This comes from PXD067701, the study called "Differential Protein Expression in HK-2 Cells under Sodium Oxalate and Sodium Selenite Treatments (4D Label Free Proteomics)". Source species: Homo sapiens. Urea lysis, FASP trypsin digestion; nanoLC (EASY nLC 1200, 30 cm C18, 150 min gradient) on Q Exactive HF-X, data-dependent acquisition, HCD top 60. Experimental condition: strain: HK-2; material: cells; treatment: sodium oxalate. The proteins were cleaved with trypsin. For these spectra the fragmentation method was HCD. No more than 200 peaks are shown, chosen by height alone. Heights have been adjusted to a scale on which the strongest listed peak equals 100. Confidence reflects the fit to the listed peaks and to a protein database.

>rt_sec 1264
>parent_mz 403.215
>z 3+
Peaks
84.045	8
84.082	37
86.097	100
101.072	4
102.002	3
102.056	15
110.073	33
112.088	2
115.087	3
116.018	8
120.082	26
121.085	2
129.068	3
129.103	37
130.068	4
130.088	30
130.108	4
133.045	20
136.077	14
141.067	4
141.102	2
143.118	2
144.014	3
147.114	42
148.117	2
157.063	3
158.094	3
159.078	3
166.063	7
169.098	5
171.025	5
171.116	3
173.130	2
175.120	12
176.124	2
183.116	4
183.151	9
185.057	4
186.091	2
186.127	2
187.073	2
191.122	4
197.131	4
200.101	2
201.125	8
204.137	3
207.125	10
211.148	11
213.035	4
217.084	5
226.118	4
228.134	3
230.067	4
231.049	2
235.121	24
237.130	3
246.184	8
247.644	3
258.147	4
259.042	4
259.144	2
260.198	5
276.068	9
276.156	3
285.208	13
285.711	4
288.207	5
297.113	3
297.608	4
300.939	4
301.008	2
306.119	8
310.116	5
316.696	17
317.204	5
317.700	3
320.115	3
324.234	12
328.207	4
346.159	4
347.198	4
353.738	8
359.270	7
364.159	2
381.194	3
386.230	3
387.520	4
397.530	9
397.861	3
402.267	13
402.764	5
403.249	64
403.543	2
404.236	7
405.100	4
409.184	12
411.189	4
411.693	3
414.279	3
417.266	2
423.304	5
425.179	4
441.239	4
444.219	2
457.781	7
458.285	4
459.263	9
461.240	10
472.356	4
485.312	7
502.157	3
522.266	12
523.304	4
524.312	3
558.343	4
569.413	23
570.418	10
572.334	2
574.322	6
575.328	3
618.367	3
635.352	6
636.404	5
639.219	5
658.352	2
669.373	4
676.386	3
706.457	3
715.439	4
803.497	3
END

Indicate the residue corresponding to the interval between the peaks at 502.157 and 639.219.
The gap equals 137.062 and corresponds to histidine (H), which has a residue mass of 137.059.

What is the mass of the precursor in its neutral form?
The neutral mass is 1206.623 Da, from (m/z − 1.00728) × 3.

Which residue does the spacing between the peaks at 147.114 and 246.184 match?
The gap is 99.070, which matches valine (V), residue mass 99.068.

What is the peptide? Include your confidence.
* C[Carbamidomethyl]DEPHPLLVK	confident

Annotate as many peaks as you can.
84.045 [imm E-H2O]; 84.082 [imm K-NH3]; 86.097 [imm L/I]; 102.056 [imm E]; 110.073 [imm H]; 129.103 [y1-H2O]; 130.088 [y1-NH3]; 130.108 [y1-H2O M+1]; 133.045 [a1]; 147.114 [y1]; 148.117 [y1 M+1]; 246.184 [y2]; 276.068 [b2]; 285.208 [y5++]; 285.711 [y5++ M+1]; 320.115 [b5++]; 324.234 [internal-PLL]; 353.738 [y6++]; 359.270 [y3]; 397.530 [parent-NH3+++]; 397.861 [parent-NH3+++ M+1]; 423.304 [internal-PLLV]; 425.179 [b7++]; 457.781 [y8-H2O++]; 458.285 [y8-H2O++ M+1]; 472.356 [y4]; 502.157 [b4]; 522.266 [b9-H2O++]; 558.343 [internal-PHPLL]; 569.413 [y5]; 570.418 [y5 M+1]; 639.219 [b5]; 706.457 [y6]